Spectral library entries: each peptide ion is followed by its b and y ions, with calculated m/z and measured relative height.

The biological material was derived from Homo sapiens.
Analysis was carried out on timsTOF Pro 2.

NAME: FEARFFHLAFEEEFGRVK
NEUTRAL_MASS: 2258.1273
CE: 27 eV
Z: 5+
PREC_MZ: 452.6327
326.1661 | 51.1 b5++
459.3038 | 51.1 y4
524.7718 | 48.3 b8++
560.2903 | 65.3 b9++
570.7878 | 58.0 y9++
606.3722 | 100.0 y5
651.3250 | 32.4 b5
735.4148 | 42.0 y6
798.3933 | 34.1 b6
864.4574 | 48.9 y7
935.4523 | 33.5 b7
993.5000 | 30.7 y8

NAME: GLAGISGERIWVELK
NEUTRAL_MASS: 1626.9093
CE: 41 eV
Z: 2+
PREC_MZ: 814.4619
260.1969 | 66.2 y2
299.1714 | 100.0 b4
488.3079 | 41.2 y4
954.5367 | 72.8 b10
1140.6160 | 31.6 b11
1216.6685 | 44.1 y10
1239.6844 | 65.4 b12
1329.7526 | 76.5 y11

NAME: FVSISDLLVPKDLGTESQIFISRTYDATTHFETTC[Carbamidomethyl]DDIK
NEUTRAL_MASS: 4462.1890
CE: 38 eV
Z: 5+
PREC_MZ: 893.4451
247.1441 | 100.0 b2
334.1761 | 76.6 b3
447.2602 | 82.3 b4
490.2508 | 38.0 y4
633.2770 | 63.9 y10++
734.3246 | 44.9 y12++
751.3291 | 46.2 y6
769.8432 | 54.4 y13++
852.3768 | 41.1 y7
965.5120 | 23.4 b18++
974.5557 | 34.8 b9
981.4194 | 13.9 y8
1128.4878 | 49.4 y9
1265.5466 | 95.6 y10
1518.6982 | 52.5 y26++

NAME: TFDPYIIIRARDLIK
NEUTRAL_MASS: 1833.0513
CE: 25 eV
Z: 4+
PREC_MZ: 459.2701
364.1503 | 61.8 b3
492.8193 | 56.6 y8++
549.3613 | 66.2 y9++
605.9033 | 100.0 y10++
687.4350 | 91.2 y11++
715.4461 | 67.6 y6
735.9614 | 69.1 y12++

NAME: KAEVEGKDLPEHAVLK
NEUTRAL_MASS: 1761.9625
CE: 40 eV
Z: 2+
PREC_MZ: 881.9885
428.2504 | 79.8 b4
557.2930 | 49.2 b5
696.4039 | 46.3 y6
793.4567 | 59.7 y7
857.4363 | 52.2 b8
906.5407 | 100.0 y8
970.5204 | 34.3 b9
1206.6841 | 38.1 y11
1333.6747 | 17.9 b12
1335.7267 | 53.7 y12
1404.7118 | 32.1 b13

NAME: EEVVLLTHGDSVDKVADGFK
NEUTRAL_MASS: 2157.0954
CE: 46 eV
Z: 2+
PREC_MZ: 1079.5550
457.2293 | 78.7 b4
570.3134 | 33.0 b5
764.4301 | 33.0 y7
921.5040 | 9.7 b8
978.5255 | 48.5 y9
1065.5575 | 10.7 y10
1093.5524 | 61.2 b10
1180.5845 | 78.7 y11
1374.6648 | 100.0 y13

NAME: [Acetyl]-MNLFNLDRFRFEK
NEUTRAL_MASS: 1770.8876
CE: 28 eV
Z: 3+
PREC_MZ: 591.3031
288.1013 | 14.7 b2
401.1853 | 12.2 b3
441.7509 | 21.3 y6++
499.2643 | 23.0 y7++
555.8063 | 16.9 y8++
612.8278 | 37.1 y9++
686.3621 | 100.0 y10++
726.3933 | 10.0 y5
742.9041 | 31.9 y11++
799.9255 | 80.9 y12++
813.3983 | 26.0 b12++

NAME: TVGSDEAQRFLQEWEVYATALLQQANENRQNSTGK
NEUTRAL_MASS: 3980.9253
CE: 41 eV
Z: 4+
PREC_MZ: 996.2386
546.2595 | 60.1 b10++
589.2464 | 52.5 b6
731.3521 | 60.1 b13++
850.9374 | 53.2 y15++
888.9130 | 58.8 b15++
936.9797 | 69.0 y17++
938.4472 | 73.4 b16++
972.4983 | 6.3 y18++
1054.0300 | 60.1 y19++
1055.4974 | 36.7 b18++
1091.5116 | 36.7 b10
1103.5642 | 7.0 y20++
1168.0854 | 53.8 y21++
1198.0819 | 100.0 b21++
1325.6465 | 34.8 y23++
1332.6543 | 31.6 b12
1461.6969 | 36.7 b13

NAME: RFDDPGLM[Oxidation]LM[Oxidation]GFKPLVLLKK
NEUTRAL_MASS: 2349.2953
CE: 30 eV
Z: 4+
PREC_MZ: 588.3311
275.2078 | 22.7 y2
316.1454 | 39.9 b5++
388.2918 | 33.1 y3
401.1981 | 22.4 b7++
405.7942 | 33.1 y7++
419.2037 | 27.0 b3
469.8417 | 21.5 y8++
474.7158 | 27.0 b8++
501.3759 | 32.8 y4
534.2307 | 67.8 b4
571.8867 | 53.7 y10++
600.4443 | 39.0 y5
604.7756 | 19.0 b10++
631.2834 | 31.9 b5
645.4043 | 63.8 y11++
688.3049 | 98.8 b6
701.9464 | 100.0 y12++
713.5284 | 30.1 y6
775.4641 | 40.2 y13++
801.3890 | 92.6 b7
810.5811 | 28.8 y7
832.0061 | 3.4 y14++
860.5168 | 27.3 y15++
875.9364 | 29.2 b15++
938.6761 | 12.3 y8
948.4244 | 22.1 b8
1061.5084 | 16.0 b9
1102.6022 | 13.8 b19++
1142.7660 | 26.4 y10

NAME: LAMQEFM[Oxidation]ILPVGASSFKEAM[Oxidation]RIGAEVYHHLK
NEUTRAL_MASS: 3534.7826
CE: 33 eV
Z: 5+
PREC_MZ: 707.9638
444.2275 | 21.7 b4
573.2701 | 35.8 b5
867.3739 | 49.2 b7
980.4580 | 54.2 b8
996.5261 | 100.0 y8
1093.5420 | 49.2 b9
1222.1312 | 47.5 y22++

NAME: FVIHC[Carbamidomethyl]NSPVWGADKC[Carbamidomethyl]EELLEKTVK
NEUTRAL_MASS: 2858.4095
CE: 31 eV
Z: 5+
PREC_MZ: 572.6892
246.1812 | 68.5 y2
347.2289 | 49.1 y3
429.7000 | 100.0 b7++
475.3239 | 41.8 y4
480.2922 | 49.7 y8++
497.2871 | 36.4 b4
604.3665 | 81.8 y5
649.3110 | 13.9 b11++
717.4505 | 56.3 y6
746.3898 | 57.6 y12++
781.9084 | 40.0 y13++
810.4191 | 63.0 y14++
830.5346 | 16.4 y7
858.3927 | 64.8 b7
903.4587 | 67.3 y15++
959.5771 | 15.1 y8
1001.5193 | 39.4 y17++
1054.5139 | 33.3 b9
1248.6504 | 50.3 y10